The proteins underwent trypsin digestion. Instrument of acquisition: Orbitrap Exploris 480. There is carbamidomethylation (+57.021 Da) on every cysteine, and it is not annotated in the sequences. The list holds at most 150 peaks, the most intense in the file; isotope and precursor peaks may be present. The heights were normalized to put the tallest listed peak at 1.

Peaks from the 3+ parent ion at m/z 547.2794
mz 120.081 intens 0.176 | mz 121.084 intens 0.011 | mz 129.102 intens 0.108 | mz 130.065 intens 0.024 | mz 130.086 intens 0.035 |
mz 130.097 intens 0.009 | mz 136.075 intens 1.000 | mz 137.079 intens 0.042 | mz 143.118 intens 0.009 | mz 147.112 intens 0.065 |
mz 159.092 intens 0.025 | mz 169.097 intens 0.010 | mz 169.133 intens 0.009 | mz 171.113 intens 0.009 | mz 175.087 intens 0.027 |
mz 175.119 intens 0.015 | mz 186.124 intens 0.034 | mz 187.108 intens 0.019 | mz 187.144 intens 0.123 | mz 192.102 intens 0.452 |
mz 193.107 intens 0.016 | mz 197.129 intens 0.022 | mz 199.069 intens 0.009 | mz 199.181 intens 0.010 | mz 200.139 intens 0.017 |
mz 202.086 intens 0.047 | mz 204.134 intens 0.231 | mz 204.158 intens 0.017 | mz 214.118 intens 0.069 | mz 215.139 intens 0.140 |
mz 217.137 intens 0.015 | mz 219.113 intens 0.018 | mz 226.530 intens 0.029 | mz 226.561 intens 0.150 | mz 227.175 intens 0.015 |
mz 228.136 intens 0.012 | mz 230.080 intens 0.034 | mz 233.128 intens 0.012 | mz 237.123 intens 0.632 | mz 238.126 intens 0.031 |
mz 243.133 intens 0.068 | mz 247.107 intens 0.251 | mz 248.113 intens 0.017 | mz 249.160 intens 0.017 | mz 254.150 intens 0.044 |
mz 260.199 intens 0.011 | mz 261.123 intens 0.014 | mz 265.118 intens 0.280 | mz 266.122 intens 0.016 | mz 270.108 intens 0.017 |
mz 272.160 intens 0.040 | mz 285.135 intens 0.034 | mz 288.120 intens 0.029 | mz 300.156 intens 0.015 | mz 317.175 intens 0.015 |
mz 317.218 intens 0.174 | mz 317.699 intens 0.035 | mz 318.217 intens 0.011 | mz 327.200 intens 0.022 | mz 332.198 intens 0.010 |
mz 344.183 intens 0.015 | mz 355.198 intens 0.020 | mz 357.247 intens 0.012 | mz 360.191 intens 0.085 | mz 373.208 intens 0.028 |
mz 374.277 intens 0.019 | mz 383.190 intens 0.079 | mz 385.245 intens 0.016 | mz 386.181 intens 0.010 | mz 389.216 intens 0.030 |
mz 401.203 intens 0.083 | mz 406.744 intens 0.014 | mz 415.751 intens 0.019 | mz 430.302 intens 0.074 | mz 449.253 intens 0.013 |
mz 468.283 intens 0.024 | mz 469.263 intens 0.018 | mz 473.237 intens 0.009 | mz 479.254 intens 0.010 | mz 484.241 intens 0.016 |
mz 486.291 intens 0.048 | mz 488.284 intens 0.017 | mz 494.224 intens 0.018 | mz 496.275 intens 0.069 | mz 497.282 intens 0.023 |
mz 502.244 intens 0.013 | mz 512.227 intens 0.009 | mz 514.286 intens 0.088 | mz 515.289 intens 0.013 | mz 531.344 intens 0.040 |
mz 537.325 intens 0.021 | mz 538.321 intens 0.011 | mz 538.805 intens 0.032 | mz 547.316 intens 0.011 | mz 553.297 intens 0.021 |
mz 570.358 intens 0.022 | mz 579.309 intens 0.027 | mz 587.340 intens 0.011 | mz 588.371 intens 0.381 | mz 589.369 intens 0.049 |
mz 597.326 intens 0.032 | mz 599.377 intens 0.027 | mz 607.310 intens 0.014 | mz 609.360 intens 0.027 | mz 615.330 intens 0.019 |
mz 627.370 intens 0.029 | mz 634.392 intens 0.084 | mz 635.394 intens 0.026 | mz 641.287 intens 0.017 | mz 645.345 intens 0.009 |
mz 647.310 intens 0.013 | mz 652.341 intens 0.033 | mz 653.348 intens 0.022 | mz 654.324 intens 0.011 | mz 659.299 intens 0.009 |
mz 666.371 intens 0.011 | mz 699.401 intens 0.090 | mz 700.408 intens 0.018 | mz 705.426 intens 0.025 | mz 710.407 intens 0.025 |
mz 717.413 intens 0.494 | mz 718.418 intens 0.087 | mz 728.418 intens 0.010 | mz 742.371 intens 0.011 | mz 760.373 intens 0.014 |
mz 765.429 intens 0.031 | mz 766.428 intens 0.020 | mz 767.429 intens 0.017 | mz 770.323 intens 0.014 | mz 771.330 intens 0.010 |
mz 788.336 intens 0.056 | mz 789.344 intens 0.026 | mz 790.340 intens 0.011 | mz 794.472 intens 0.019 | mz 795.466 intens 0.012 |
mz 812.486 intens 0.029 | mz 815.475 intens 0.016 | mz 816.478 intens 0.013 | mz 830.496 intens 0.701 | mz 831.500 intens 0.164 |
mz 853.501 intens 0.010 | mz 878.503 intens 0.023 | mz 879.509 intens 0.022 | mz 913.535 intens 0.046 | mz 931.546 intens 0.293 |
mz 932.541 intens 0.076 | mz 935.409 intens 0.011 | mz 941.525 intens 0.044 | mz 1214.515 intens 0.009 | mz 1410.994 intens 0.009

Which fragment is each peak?
y1 = 147.112 | y3 = 374.277 | y5 = 634.392 | y5++ = 317.699 | y6 = 705.426 | b2 = 285.135 | b3 = 386.181 | b5 = 659.299 | b6 = 788.336 | b7 = 935.409 | y1-H2O = 129.102 | y1-NH3 = 130.086 | y3-NH3 = 357.247 | b5-H2O = 641.287 | b6-H2O = 770.323 | F immonium = 120.081 | Y immonium = 136.075 | W immonium = 159.092 | F immonium isotope = 121.084 | Y immonium isotope = 137.079 | y5 isotope = 635.394 | b6-H2O isotope = 771.330 | b6 isotope = 789.344

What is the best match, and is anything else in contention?
1. HFTWSEFAPYKVK, 0.95

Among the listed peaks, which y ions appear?
y1, y3, y5 and y6.

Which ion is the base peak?
Identity of m/z 136.075: Y immonium - the immonium ion of tyrosine.

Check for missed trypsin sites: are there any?
n = 1; after K11.